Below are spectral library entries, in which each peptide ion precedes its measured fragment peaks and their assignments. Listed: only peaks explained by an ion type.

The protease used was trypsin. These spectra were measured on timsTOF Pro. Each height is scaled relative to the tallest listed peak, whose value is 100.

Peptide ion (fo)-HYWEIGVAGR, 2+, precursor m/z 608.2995
301.129 31 a2
311.113 12 b2-18
329.125 69 b2
459.267 62 y5
487.206 13 a3
515.200 36 b3
572.344 62 y6
599.294 97 precursor-18^2
616.248 13 a4
644.235 21 b4
701.397 100 y7
757.329 11 b5
887.470 29 y8
888.465 31 y8+i
1050.529 21 y9
Reliability: highly likely